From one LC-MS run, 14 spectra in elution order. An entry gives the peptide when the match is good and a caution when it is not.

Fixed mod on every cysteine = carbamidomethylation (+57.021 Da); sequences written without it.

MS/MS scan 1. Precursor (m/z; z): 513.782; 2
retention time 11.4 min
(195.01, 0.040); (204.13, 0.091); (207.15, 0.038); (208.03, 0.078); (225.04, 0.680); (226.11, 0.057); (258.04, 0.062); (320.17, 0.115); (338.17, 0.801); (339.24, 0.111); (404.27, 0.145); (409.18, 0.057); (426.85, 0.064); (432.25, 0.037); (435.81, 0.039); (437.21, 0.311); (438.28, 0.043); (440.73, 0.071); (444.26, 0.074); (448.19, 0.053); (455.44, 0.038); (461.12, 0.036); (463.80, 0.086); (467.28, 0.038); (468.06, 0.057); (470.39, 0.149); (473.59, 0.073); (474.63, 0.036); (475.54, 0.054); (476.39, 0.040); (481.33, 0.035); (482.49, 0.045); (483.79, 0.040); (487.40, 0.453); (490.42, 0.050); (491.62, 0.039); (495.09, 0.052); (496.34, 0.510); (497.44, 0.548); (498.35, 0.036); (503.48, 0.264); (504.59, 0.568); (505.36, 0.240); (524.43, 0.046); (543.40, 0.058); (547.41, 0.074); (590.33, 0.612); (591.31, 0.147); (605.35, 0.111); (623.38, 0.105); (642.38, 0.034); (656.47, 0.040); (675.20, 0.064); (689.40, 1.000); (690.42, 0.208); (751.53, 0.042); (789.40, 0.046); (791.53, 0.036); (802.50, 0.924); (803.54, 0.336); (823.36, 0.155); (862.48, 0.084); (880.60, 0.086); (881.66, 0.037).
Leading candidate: SHLVSVKEQ (0.99)
Marked peaks: 207.15 is b2-H2O, 225.04 is b2, 258.04 is y2-H2O, 320.17 is b3-H2O, 338.17 is b3, 404.27 is y3, 437.21 is b4, 438.28 is b4 iso1, 470.39 is y8++, 503.48 is y4, 504.59 is precursor-H2O++, 524.43 is b5, 590.33 is y5, 591.31 is y5 iso1, 605.35 is b6-H2O, 623.38 is b6, 689.40 is y6, 690.42 is y6 iso1, 751.53 is b7, 802.50 is y7, 803.54 is y7 iso1, 862.48 is b8-H2O, 880.60 is b8, 881.66 is b8 iso1

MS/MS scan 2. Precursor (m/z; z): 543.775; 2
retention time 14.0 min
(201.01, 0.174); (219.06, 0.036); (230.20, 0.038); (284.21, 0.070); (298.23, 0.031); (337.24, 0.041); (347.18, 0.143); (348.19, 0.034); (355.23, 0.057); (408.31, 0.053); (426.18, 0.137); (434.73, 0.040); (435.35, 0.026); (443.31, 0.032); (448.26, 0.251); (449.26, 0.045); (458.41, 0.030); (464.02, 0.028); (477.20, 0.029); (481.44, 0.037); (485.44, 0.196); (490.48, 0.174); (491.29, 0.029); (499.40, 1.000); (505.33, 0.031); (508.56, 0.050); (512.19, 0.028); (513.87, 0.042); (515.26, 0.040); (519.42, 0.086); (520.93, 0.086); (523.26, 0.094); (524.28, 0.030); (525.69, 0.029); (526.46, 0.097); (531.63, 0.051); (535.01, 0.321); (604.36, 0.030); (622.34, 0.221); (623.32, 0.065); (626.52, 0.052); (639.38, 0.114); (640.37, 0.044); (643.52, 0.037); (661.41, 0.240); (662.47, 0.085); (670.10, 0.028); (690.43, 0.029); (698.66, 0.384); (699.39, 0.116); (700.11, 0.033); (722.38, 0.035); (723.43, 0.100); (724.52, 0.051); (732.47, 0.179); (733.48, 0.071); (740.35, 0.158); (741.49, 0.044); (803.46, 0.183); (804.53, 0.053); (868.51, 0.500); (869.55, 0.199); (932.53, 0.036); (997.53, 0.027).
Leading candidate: GPQ[Deamidated]AANVTKEA (0.98)
Marked peaks: 219.06 is y2, 284.21 is b3, 337.24 is b4-H2O, 347.18 is y3, 355.23 is b4, 408.31 is b5-H2O, 426.18 is b5, 448.26 is y4, 449.26 is y4 iso1, 499.40 is b10++, 515.26 is y10++, 523.26 is b6-NH3, 524.28 is b6-NH3 iso1, 535.01 is precursor-H2O++, 622.34 is b7-NH3, 623.32 is b7-NH3 iso1, 639.38 is b7, 640.37 is b7 iso1, 661.41 is y6, 662.47 is y6 iso1, 722.38 is b8-H2O, 723.43 is b8-NH3, 724.52 is b8-NH3 iso1, 732.47 is y7, 733.48 is y7 iso1, 740.35 is b8, 741.49 is b8 iso1, 803.46 is y8, 804.53 is y8 iso1, 868.51 is b9, 869.55 is b9 iso1, 932.53 is y9, 997.53 is b10

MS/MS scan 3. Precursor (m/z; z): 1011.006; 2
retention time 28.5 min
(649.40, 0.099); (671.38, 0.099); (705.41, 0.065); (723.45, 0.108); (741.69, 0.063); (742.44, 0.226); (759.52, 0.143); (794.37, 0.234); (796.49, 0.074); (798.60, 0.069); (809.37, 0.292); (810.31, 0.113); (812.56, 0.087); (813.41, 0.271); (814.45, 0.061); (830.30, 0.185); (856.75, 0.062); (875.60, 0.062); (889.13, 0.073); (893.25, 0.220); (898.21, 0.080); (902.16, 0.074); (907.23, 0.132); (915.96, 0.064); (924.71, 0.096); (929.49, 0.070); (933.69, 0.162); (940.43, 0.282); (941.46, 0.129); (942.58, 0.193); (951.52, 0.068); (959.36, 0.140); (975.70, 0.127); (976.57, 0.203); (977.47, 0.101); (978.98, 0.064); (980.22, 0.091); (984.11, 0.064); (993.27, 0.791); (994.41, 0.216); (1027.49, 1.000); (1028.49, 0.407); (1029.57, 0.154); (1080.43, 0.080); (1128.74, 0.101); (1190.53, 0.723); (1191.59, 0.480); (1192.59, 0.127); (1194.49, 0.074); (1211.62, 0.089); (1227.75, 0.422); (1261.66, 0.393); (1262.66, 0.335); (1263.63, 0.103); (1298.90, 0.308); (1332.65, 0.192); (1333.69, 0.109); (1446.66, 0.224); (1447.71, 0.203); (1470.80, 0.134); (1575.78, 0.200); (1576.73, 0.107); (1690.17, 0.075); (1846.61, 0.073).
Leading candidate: LVAEVASKTNDVAGDGTTTAT (0.90)
Marked peaks: 705.41 is y8-H2O, 723.45 is y8, 794.37 is y9, 798.60 is b8, 875.60 is y10-H2O, 893.25 is y10, 915.96 is b19++, 951.52 is b20++, 1128.74 is b11, 1227.75 is b12, 1298.90 is b13, 1470.80 is b15

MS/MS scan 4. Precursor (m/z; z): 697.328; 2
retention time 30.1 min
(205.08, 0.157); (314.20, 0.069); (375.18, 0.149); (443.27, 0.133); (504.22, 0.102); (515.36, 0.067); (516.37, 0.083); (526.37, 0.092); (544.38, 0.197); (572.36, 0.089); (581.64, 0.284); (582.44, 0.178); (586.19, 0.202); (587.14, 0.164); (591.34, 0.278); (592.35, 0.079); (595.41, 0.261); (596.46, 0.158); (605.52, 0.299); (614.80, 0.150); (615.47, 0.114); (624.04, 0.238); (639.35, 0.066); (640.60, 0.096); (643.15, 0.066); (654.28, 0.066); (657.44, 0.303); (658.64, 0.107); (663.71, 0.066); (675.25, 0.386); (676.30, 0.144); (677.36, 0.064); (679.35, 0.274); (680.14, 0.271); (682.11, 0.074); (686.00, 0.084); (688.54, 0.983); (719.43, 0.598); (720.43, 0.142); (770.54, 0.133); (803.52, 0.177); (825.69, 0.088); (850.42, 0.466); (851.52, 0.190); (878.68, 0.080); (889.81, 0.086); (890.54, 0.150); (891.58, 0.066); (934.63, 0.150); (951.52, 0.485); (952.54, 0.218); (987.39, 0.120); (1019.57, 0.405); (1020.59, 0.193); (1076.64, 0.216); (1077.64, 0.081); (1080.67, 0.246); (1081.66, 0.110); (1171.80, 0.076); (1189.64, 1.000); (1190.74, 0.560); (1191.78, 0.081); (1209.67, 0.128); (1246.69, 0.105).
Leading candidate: ALEETMKSEGLGE (0.99)
Marked peaks: 205.08 is y2, 314.20 is b3, 375.18 is y4, 443.27 is b4, 504.22 is y5, 516.37 is a5, 526.37 is b5-H2O, 544.38 is b5, 591.34 is y6, 592.35 is y6 iso1, 595.41 is b11++, 605.52 is y11++, 624.04 is b12++, 657.44 is b6-H2O, 658.64 is b6-H2O iso1, 675.25 is b6, 676.30 is b6 iso1, 688.54 is precursor-H2O++, 719.43 is y7, 720.43 is y7 iso1, 803.52 is b7, 850.42 is y8, 851.52 is y8 iso1, 890.54 is b8, 891.58 is b8 iso1, 951.52 is y9, 952.54 is y9 iso1, 1019.57 is b9, 1020.59 is b9 iso1, 1076.64 is b10, 1077.64 is b10 iso1, 1080.67 is y10, 1081.66 is y10 iso1, 1171.80 is b11-H2O, 1189.64 is b11, 1190.74 is b11 iso1, 1209.67 is y11, 1246.69 is b12

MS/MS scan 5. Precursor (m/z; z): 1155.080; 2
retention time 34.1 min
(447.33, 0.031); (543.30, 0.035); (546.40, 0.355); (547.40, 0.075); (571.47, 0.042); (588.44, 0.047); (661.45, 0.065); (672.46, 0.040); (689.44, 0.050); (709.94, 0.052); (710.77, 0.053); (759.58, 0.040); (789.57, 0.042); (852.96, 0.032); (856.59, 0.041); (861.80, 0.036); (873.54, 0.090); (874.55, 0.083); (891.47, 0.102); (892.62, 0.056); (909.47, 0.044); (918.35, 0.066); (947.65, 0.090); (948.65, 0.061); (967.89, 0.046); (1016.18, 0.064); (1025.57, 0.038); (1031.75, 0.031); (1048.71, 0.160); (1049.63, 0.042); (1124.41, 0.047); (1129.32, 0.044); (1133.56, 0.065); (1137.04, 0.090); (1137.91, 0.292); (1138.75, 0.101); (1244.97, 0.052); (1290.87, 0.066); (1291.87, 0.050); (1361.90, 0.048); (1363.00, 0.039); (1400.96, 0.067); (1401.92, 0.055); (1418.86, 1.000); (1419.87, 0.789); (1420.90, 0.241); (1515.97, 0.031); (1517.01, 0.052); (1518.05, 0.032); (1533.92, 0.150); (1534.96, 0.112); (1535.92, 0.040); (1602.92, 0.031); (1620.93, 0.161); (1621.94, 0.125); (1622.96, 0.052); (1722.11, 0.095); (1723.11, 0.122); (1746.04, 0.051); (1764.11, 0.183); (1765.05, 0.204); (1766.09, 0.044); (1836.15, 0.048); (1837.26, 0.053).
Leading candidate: FNNVLTSN[Deamidated]GAEITGTKDWGKR (0.99)
Marked peaks: 447.33 is a4, 546.40 is y4, 547.40 is y4 iso1, 571.47 is b5-NH3, 588.44 is b5, 672.46 is b6-NH3, 689.44 is b6, 709.94 is y13++, 759.58 is b7-NH3, 789.57 is y6, 861.80 is y16++, 873.54 is b8-H2O or y7-NH3, 891.47 is b8, 892.62 is b8 iso1, 918.35 is y17++, 947.65 is y8, 967.89 is y18++, 1031.75 is y9-NH3, 1048.71 is y9, 1049.63 is y9 iso1, 1290.87 is y11, 1291.87 is y11 iso1, 1361.90 is y12, 1363.00 is y12 iso1, 1400.96 is y13-H2O, 1418.86 is y13, 1515.97 is y14-H2O, 1517.01 is y14-NH3, 1518.05 is y14-NH3 iso1, 1533.92 is y14, 1534.96 is y14 iso1, 1602.92 is y15-H2O, 1620.93 is y15, 1621.94 is y15 iso1, 1722.11 is y16, 1723.11 is y16 iso1, 1746.04 is b17-H2O, 1764.11 is b17, 1765.05 is b17 iso1

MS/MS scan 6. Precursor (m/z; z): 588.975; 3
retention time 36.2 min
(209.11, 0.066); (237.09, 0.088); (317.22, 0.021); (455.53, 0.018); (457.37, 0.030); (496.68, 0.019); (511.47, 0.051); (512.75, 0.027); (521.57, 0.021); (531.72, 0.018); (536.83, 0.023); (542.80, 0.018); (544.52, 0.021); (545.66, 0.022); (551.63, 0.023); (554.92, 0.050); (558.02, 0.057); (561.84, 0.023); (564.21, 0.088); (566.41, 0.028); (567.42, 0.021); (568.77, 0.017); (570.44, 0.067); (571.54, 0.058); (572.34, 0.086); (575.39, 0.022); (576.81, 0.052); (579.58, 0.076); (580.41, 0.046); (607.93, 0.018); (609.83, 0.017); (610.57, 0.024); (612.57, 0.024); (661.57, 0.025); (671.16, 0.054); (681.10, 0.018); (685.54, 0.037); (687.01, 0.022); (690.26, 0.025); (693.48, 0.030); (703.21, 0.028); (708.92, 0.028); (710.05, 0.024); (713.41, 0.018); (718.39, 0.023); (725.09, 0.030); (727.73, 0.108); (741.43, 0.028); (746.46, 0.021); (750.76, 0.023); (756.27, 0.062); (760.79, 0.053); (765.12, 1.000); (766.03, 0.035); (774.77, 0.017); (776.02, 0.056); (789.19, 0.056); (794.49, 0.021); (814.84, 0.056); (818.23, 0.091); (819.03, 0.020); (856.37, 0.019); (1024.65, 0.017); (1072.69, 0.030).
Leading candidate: HVPVFISEDMVGHKLG (0.99)
Marked peaks: 237.09 is b2, 511.47 is y5, 536.83 is y10++, 564.21 is b15+++, 610.57 is y6, 693.48 is b6, 725.09 is b13++, 741.43 is y7, 765.12 is y14++, 789.19 is b14++, 1024.65 is b9, 1072.69 is y10

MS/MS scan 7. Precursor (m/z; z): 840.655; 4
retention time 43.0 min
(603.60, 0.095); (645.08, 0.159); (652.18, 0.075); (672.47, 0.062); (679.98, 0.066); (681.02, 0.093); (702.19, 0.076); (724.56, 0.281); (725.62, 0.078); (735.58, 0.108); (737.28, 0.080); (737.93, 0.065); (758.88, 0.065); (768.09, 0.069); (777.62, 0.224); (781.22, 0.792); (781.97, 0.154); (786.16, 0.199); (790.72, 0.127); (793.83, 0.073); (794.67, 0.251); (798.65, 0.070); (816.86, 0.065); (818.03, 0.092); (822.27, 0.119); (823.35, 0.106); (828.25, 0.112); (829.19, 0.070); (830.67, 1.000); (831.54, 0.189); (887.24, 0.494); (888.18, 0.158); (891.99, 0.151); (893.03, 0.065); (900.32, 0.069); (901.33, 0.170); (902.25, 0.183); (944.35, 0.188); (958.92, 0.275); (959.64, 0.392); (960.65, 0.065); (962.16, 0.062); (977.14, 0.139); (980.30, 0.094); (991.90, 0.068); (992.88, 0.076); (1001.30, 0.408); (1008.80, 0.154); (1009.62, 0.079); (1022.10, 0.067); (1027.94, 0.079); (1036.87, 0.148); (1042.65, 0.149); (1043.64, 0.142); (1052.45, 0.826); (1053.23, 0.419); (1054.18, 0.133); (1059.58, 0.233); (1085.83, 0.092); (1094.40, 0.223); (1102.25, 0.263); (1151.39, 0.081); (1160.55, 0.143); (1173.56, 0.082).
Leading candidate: IANAEHNYEMDANNLVISQAFVDEGPTLKR (0.90)
Marked peaks: 724.56 is y13++, 737.28 is b13++, 781.22 is y14++, 830.67 is y15++, 887.24 is y16++, 900.32 is b16++, 944.35 is y17++, 1001.30 is y18++, 1036.87 is y19++, 1042.65 is b9, 1094.40 is y20++, 1173.56 is b10 or b21++

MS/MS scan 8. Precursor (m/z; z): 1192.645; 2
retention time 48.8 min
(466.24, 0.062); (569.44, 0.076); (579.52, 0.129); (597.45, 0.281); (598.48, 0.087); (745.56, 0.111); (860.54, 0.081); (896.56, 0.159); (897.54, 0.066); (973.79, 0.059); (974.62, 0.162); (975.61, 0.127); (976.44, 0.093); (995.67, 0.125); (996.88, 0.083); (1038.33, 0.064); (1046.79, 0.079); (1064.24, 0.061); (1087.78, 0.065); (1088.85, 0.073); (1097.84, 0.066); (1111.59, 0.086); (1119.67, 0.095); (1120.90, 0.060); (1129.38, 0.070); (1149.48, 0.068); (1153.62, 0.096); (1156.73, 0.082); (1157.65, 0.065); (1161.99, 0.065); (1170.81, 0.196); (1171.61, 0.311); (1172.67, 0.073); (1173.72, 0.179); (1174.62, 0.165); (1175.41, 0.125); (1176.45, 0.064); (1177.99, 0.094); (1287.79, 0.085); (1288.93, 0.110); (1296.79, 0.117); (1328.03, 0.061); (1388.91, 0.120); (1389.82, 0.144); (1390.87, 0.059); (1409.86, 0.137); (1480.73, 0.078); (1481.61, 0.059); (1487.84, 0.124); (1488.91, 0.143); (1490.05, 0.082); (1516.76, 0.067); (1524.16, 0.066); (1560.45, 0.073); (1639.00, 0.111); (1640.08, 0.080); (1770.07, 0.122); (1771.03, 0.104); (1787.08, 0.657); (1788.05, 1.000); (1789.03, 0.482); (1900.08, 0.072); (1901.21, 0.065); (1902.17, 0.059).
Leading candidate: KLLEIPSDVTVTLNDNNTVAVK picked at isotope +1 (0.65) or KLLEIPSDVTVTLN[Deamidated]DNNTVAVK (0.20)
Marked peaks (best match): 466.24 is b4-H2O, 569.44 is a5, 579.52 is b5-H2O, 597.45 is b5, 598.48 is b5 iso1, 745.56 is y7, 860.54 is y8, 896.56 is b8, 897.54 is b8 iso1, 974.62 is y9, 975.61 is y9 iso1, 995.67 is b9, 1087.78 is y10, 1171.61 is y11-NH3, 1172.67 is y11-NH3 iso1, 1287.79 is y12, 1296.79 is b12, 1388.91 is y13, 1409.86 is b13, 1487.84 is y14, 1488.91 is y14 iso1, 1639.00 is b15, 1640.08 is b15 iso1, 1770.07 is y17-NH3, 1771.03 is y17-NH3 iso1, 1787.08 is y17, 1900.08 is y18, 1901.21 is y18 iso1

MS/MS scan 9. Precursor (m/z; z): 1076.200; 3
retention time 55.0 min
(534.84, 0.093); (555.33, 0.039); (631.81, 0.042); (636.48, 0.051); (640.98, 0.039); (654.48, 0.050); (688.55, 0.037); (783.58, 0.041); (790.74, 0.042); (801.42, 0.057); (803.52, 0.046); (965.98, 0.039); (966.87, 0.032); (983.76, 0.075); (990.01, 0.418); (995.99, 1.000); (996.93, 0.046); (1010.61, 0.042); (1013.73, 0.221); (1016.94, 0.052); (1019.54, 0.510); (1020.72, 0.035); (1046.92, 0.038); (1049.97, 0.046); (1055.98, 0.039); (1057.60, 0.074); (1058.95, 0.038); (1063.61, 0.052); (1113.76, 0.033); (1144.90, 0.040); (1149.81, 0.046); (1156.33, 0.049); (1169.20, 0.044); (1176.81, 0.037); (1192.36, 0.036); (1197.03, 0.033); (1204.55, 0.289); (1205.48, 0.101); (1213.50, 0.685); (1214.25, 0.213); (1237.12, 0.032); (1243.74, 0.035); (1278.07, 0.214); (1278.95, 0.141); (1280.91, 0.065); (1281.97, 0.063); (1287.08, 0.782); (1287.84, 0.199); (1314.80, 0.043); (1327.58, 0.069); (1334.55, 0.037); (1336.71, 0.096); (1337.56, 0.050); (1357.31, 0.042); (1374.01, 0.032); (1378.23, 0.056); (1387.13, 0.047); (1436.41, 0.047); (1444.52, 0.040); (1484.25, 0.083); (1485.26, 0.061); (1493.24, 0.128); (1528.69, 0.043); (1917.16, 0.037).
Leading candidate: VAAPDTVFPFSQ[Deamidated]AESVWLPN[Deamidated]HKDVLETAR (0.75)
Marked peaks: 534.84 is y9++, 555.33 is b6, 636.48 is b7-H2O, 640.98 is y11++, 654.48 is b7, 801.42 is b8, 803.52 is y7, 983.76 is y17++, 990.01 is y26-H2O+++, 995.99 is y26+++, 1013.73 is b19-H2O++ or y27-H2O+++, 1019.54 is y27+++, 1204.55 is y21-H2O++ or b22-NH3++, 1213.50 is y21++, 1243.74 is b12-H2O, 1278.07 is y22-H2O++, 1287.08 is y22++, 1336.71 is y23++, 1387.13 is y24++, 1484.25 is y26-H2O++, 1493.24 is y26++, 1528.69 is y27++

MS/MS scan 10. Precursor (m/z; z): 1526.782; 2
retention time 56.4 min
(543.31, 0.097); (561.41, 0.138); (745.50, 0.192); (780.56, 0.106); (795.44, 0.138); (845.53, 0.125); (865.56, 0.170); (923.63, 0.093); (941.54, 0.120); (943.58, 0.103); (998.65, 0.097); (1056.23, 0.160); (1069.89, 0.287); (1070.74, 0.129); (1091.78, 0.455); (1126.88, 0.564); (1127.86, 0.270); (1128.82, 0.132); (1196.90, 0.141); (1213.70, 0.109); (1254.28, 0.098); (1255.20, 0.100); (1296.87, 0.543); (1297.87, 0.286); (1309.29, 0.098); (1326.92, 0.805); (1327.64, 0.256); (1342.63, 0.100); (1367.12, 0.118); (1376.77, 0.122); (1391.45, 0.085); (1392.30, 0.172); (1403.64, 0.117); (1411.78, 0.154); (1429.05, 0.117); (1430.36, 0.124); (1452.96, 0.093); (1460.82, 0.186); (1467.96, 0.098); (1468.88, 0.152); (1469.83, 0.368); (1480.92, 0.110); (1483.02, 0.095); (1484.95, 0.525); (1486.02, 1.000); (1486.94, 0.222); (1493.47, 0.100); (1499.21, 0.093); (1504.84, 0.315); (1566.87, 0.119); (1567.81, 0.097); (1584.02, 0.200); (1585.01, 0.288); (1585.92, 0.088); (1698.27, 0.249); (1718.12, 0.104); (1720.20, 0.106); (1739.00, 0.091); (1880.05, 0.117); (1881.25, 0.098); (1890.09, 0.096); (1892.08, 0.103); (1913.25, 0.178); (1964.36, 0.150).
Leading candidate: GGPGMPEMLAPTSQ[Deamidated]IVGMGLGPKVALITDGR picked at isotope +1 (0.90)
Marked peaks: 561.41 is y5, 745.50 is y7, 923.63 is b10-H2O, 941.54 is b10, 1056.23 is y21++, 1069.89 is y10, 1070.74 is y10 iso1, 1091.78 is y22++, 1126.88 is y11, 1127.86 is y11 iso1, 1296.87 is y13, 1297.87 is y13 iso1, 1326.92 is y26++, 1392.30 is y27++, 1467.96 is y15-NH3, 1468.88 is b15, 1484.95 is y15, 1584.02 is y16, 1739.00 is b18-NH3, 1913.25 is y19

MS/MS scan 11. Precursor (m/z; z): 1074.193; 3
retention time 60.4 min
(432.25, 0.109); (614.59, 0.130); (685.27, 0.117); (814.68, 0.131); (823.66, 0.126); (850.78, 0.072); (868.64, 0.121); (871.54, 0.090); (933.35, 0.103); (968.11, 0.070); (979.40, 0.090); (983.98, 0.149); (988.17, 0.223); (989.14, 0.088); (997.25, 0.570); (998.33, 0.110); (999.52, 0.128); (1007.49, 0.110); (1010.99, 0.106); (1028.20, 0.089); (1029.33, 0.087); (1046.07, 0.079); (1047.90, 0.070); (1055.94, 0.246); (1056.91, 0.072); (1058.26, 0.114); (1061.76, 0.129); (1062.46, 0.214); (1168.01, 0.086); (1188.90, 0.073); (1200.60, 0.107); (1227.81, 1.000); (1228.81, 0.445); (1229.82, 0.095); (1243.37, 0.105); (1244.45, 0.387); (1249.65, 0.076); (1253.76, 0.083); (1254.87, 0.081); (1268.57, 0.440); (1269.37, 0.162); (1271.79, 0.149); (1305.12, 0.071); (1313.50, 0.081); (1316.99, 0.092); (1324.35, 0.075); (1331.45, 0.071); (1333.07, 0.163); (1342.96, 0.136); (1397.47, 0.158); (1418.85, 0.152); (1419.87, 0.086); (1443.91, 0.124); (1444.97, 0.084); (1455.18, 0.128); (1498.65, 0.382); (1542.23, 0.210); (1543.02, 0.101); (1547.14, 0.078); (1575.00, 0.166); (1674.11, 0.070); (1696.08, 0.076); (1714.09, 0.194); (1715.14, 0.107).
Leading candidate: HSSDEEPFSALAFKVMTDPYVGKLTFFR picked at isotope +1 (0.99)
Marked peaks: 614.59 is y10++, 814.68 is b15-H2O++, 823.66 is b15++, 850.78 is y7-H2O, 868.64 is y7, 988.17 is b18-H2O++, 997.25 is b18++, 999.52 is y26+++ or b9-NH3, 1010.99 is y17++, 1058.26 is y18-H2O++, 1200.60 is b11, 1227.81 is y10, 1228.81 is y10 iso1, 1253.76 is b12-H2O, 1254.87 is b12-H2O iso1, 1268.57 is y22++, 1271.79 is b12, 1316.99 is b24-H2O++, 1333.07 is y23++, 1342.96 is y11, 1397.47 is y24++, 1418.85 is b13, 1419.87 is b13 iso1, 1443.91 is y12, 1444.97 is y12 iso1, 1455.18 is y25++, 1498.65 is y26++, 1542.23 is y27++, 1575.00 is y13, 1674.11 is y14

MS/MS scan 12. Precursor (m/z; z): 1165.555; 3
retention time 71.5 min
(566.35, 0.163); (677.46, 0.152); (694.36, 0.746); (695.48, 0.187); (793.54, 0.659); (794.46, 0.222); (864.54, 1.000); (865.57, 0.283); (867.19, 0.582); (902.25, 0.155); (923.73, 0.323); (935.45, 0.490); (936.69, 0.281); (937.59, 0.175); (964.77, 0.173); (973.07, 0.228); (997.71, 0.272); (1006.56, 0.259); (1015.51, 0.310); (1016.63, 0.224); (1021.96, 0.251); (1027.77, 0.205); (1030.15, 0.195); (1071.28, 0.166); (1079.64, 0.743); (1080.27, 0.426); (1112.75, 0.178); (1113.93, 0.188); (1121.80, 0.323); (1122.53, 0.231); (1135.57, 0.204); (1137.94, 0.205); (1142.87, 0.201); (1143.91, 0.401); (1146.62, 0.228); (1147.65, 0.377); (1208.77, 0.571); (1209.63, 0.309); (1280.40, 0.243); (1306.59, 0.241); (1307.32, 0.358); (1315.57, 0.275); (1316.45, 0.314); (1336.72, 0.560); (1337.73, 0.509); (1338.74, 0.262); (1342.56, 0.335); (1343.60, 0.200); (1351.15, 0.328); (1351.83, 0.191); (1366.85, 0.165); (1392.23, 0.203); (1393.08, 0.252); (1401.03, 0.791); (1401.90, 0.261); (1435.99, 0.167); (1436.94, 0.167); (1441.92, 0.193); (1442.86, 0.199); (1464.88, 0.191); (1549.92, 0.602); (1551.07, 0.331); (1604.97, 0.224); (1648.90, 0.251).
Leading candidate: LAYEINDFRDGFYQIVNVQSDAAAVQEFDR picked at isotope +1 (0.85)
Marked peaks: 566.35 is y4, 677.46 is y5-NH3, 694.36 is y5, 695.48 is y5 iso1, 793.54 is y6, 794.46 is y6 iso1, 864.54 is y7, 865.57 is y7 iso1, 867.19 is b14++, 923.73 is b15++, 935.45 is y8, 973.07 is b16++, 1006.56 is y9, 1030.15 is b17++, 1079.64 is b18++, 1121.80 is y10, 1122.53 is b9, 1143.91 is b19++, 1208.77 is y11, 1209.63 is y11 iso1, 1280.40 is b22++, 1315.57 is b23++, 1336.72 is y12, 1337.73 is y12 iso1, 1351.15 is b24++, 1401.03 is b25++, 1435.99 is y13, 1436.94 is y13 iso1, 1441.92 is b12, 1442.86 is b12 iso1, 1464.88 is b26++, 1549.92 is y14, 1551.07 is y14 iso1, 1604.97 is b13, 1648.90 is y15

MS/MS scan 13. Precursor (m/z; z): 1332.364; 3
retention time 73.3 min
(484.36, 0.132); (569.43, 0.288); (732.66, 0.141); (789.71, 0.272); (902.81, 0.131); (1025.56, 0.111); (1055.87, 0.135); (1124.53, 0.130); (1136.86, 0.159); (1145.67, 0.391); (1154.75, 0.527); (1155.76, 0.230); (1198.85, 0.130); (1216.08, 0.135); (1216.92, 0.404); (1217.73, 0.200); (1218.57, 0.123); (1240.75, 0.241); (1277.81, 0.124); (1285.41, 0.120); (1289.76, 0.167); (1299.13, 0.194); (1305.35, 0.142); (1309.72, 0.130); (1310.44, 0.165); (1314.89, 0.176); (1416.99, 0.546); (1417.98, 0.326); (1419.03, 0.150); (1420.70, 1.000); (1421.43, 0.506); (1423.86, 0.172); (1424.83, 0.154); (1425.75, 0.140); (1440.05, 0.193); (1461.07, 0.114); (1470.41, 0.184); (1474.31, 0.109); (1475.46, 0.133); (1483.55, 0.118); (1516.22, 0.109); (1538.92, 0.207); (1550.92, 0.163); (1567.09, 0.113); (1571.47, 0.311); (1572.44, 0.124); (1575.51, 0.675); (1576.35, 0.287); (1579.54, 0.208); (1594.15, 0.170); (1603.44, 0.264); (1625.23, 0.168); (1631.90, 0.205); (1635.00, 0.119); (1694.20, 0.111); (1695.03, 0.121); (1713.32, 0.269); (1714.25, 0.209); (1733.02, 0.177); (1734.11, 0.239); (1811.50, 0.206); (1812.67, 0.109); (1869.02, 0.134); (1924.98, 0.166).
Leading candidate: ETMKQAGVPIVPGSQGIIENVEEAVSLAN[Deamidated]EIGYPVIIK picked at isotope +1 (0.40) or ETMKQAGVPIVPGSQ[Deamidated]GIIEN[Deamidated]VEEAVSLANEIGYPVIIK (0.25) or ETMKQ[Deamidated]AGVPIVPGSQGIIEN[Deamidated]VEEAVSLANEIGYPVIIK (0.15) or ETMKQ[Deamidated]AGVPIVPGSQ[Deamidated]GIIENVEEAVSLANEIGYPVIIK (0.05)
Marked peaks (best match): 569.43 is y5, 732.66 is y6, 789.71 is y7, 902.81 is y8, 1025.56 is b20++, 1154.75 is b11, 1155.76 is b11 iso1, 1198.85 is y22-H2O++, 1420.70 is y27++, 1470.41 is y28++, 1575.51 is y30++, 1603.44 is b31++, 1625.23 is y31++, 1631.90 is b32++, 1713.32 is b33++, 1811.50 is b35++, 1924.98 is b37++ or y37-NH3++

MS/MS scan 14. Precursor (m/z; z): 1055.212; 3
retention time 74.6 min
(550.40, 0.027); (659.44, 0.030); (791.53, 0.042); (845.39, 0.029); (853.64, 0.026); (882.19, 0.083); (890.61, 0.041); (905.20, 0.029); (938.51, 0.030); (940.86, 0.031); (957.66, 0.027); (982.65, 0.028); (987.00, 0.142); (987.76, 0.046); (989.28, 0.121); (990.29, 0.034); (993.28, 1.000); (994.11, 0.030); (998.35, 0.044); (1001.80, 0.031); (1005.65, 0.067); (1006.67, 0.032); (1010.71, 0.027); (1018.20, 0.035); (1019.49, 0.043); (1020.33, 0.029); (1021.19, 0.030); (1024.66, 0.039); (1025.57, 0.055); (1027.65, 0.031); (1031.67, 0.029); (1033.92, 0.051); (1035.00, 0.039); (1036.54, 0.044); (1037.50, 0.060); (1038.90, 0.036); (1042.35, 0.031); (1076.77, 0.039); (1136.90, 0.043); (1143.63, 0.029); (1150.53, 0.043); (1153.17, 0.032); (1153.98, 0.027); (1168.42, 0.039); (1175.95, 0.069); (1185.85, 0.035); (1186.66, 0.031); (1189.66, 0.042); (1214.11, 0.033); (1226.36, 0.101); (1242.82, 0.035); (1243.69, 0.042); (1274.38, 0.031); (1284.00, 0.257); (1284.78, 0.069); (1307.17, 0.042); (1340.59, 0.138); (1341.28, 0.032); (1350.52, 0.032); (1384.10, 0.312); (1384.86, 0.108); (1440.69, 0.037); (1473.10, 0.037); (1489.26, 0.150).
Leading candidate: ANPISIDTEMITLGQ[Deamidated]FLKLADVIQSGGMAK picked at isotope +1 (0.70) or AN[Deamidated]PISIDTEMITLGQFLKLADVIQSGGMAK picked at isotope +1 (0.20)
Marked peaks (best match): 550.40 is y6, 791.53 is y8, 890.61 is y9, 993.28 is y28+++, 1005.65 is y10, 1006.67 is y10 iso1, 1076.77 is y11, 1189.66 is y12, 1284.00 is y24++, 1340.59 is y25++, 1384.10 is y26++, 1489.26 is y28++

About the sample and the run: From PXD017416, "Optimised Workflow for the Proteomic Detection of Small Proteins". Species of origin: Bacillus subtilis subsp. subtilis str. 168. Experimental condition: strain: 168 trp+; material: cells (intracellular proteins); extract: Arg-C digest; method: LTQ Orbitrap Elite, CID. Fragmented by CID. The fragment scans are low resolution (about ±0.5 m/z).